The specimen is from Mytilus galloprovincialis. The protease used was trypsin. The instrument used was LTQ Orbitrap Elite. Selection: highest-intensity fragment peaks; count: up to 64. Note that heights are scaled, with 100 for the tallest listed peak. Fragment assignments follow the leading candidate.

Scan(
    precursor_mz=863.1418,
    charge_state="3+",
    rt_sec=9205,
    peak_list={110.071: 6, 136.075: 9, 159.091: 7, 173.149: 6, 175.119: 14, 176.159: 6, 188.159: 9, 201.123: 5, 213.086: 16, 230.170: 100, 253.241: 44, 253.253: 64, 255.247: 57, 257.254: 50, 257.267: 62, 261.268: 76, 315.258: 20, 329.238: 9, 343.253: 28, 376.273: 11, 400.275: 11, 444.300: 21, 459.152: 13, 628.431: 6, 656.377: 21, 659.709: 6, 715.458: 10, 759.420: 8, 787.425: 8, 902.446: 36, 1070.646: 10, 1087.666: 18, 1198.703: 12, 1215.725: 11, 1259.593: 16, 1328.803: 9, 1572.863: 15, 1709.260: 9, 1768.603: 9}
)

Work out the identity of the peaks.
ion	m/z
y1	175.119
y7	1087.666
y8	1215.725
y9	1328.803
y11	1572.863
b1	343.253
b2	444.300
b4	656.377
b5	787.425
b6	902.446
b9	1259.593
y3-NH3	628.431
y4-NH3	715.458
y7-NH3	1070.646
y8-NH3	1198.703
a1	315.258
a5	759.420
int(PDMD)	459.152
whole tag	230.170

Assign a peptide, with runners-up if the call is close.
[+229.1629]-ITPDMDLEDIQNLQSLK[+229.1629]R
P(correct): 99%